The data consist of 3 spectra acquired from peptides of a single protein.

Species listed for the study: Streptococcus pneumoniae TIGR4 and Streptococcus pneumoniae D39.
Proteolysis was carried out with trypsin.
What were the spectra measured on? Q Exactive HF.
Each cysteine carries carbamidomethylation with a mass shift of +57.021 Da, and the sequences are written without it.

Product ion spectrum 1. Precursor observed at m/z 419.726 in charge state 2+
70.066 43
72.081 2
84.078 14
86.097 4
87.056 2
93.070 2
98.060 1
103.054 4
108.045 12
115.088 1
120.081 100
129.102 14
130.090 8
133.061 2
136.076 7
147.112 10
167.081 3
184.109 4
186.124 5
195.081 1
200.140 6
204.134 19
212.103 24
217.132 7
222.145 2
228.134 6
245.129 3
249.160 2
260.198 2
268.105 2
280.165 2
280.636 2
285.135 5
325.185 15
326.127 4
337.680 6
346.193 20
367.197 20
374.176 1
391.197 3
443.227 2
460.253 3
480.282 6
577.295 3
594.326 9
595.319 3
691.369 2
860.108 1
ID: FPNLYGK
ID confidence: confident
Identified fragments:
m/z 147.112: y1+
m/z 204.134: y2+
m/z 367.197: y3+
m/z 480.282: y4+
m/z 594.326: y5+
m/z 346.193: y6++
m/z 245.129: b2+
m/z 129.102: y1-H2O+
m/z 186.124: y2-H2O+
m/z 577.295: y5-NH3+
m/z 337.680: y6-NH3++
m/z 217.132: a2+
m/z 184.109: int PN-CO
m/z 200.140: int NL-CO
m/z 212.103: int PN
m/z 228.134: int NL
m/z 325.185: int PNL
m/z 391.197: int NLY
m/z 70.066: immonium P
m/z 86.097: immonium L/I
m/z 87.056: immonium N
m/z 120.081: immonium F
m/z 136.076: immonium Y

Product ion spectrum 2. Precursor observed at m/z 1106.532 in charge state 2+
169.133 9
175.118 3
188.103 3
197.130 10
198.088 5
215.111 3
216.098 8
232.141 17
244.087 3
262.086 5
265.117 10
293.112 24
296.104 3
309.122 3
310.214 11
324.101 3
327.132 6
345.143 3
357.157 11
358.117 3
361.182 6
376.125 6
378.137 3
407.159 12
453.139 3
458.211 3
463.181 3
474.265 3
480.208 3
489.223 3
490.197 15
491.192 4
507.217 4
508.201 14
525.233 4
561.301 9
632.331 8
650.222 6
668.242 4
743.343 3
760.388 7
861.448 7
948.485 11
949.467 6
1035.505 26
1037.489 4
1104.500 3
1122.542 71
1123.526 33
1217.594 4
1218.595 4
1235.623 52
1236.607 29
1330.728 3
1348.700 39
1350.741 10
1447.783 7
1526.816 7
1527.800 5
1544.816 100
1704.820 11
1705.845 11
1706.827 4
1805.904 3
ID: YENTCPVLLSSSTQASLEGR
ID confidence: confident
Identified fragments:
m/z 175.118: y1+
m/z 232.141: y2+
m/z 361.182: y3+
m/z 474.265: y4+
m/z 561.301: y5+
m/z 632.331: y6+
m/z 760.388: y7+
m/z 861.448: y8+
m/z 948.485: y9+
m/z 1035.505: y10+
m/z 1122.542: y11+
m/z 1235.623: y12+
m/z 1348.700: y13+
m/z 1447.783: y14+
m/z 1544.816: y15+
m/z 1805.904: y17+
m/z 293.112: b2+
m/z 407.159: b3+
m/z 508.201: b4+
m/z 668.242: b5+
m/z 215.111: y2-NH3+
m/z 1217.594: y12-H2O+
m/z 1218.595: y12-NH3+
m/z 1526.816: y15-H2O+
m/z 1527.800: y15-NH3+
m/z 490.197: b4-H2O+
m/z 650.222: b5-H2O+
m/z 265.117: a2+
m/z 480.208: a4+
m/z 169.133: int PV-CO
m/z 188.103: int NT-CO
m/z 197.130: int PV
m/z 198.088: int NT-H2O
m/z 216.098: int NT
m/z 262.086: int TC
m/z 310.214: int PVL
m/z 327.132: int ENT-H2O
m/z 345.143: int ENT
m/z 357.157: int CPV
m/z 358.117: int NTC-H2O
m/z 376.125: int NTC

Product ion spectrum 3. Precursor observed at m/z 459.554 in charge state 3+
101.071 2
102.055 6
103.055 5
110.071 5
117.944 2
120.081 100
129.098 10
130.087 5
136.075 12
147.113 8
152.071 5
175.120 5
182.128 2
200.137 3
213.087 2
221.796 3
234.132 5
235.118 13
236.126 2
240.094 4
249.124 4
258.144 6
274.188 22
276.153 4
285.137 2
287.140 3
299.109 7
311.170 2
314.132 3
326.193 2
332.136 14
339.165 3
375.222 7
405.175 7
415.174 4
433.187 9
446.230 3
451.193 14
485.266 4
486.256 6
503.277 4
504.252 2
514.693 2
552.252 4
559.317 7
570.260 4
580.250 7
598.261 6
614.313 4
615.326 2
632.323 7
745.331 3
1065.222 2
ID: HPDTFFEQVEK
ID confidence: confident
Identified fragments:
m/z 147.113: y1+
m/z 276.153: y2+
m/z 375.222: y3+
m/z 503.277: y4+
m/z 632.323: y5+
m/z 235.118: b2+
m/z 451.193: b4+
m/z 598.261: b5+
m/z 745.331: b6+
m/z 130.087: y1-NH3+
m/z 258.144: y2-H2O+
m/z 485.266: y4-H2O+
m/z 486.256: y4-NH3+
m/z 614.313: y5-H2O+
m/z 332.136: b3-H2O+
m/z 433.187: b4-H2O+
m/z 580.250: b5-H2O+
m/z 213.087: int PD
m/z 249.124: int TF
m/z 314.132: int PDT
m/z 405.175: int FEQ
m/z 101.071: immonium Q
m/z 102.055: immonium E
m/z 110.071: immonium H
m/z 120.081: immonium F

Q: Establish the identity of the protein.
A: Capsular polysaccharide biosynthesis protein Cps4K (cps4K, A0A0H2UNG2, Streptococcus pneumoniae).

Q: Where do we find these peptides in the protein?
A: YENTCPVLLSSSTQASLEGR (96-115), FPNLYGK (148-154), HPDTFFEQVEK (399-409).

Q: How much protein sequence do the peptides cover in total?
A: Covered: 38 of 409 residues = 9%.